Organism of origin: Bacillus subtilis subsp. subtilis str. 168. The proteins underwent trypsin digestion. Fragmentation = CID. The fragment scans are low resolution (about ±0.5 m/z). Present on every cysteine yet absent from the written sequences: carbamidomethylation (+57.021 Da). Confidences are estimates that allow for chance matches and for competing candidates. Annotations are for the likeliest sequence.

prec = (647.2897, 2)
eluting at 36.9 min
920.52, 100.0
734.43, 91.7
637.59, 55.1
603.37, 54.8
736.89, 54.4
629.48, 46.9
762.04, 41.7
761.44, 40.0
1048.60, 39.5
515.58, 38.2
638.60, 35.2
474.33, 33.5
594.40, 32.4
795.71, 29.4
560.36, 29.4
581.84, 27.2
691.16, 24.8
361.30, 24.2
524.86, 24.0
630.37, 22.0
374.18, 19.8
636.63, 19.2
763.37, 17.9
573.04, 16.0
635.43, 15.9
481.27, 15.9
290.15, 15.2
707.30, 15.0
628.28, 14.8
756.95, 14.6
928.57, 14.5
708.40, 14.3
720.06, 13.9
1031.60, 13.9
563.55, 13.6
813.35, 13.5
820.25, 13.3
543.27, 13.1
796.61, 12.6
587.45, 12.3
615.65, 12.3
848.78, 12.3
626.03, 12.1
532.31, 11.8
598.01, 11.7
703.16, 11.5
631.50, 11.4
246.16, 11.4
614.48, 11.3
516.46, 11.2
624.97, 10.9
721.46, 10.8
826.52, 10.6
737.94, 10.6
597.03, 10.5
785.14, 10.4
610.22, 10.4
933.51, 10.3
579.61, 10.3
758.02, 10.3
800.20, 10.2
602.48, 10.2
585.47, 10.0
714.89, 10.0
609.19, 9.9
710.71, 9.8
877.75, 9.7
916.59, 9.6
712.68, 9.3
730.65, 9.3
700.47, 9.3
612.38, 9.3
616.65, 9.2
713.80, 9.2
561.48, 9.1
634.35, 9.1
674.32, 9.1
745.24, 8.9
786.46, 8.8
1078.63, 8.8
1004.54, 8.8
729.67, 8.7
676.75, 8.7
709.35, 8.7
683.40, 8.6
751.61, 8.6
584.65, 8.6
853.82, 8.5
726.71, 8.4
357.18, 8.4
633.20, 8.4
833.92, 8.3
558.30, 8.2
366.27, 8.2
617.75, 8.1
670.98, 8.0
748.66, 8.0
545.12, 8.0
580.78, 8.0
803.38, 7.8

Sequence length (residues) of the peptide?
A total of 10 residues.

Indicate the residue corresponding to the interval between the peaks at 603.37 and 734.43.
The spacing comes out at 131.06. That corresponds to methionine (M), residue mass 131.04.

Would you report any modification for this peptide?
Modifications to report: none.

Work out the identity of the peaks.
246.16 [b2], 290.15 [y2], 357.18 [b3-NH3], 361.30 [y3], 374.18 [b3], 474.33 [y4], 532.31 [a4], 543.27 [b4-NH3], 560.36 [b4], 561.48 [b4 13C], 603.37 [y5], 674.32 [b5-NH3], 734.43 [y6], 803.38 [b6-NH3], 920.52 [y7], 933.51 [b7], 1004.54 [b8], 1048.60 [y8]

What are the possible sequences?
MNQWMELADR (high, 99%)

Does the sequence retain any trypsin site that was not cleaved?
No missed cleavages.

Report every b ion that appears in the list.
b2, b3, b4, b7 and b8.

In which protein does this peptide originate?
Biotin synthase (bioB, P53557), residues 1 to 10.

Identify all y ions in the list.
y2, y3, y4, y5, y6, y7 and y8.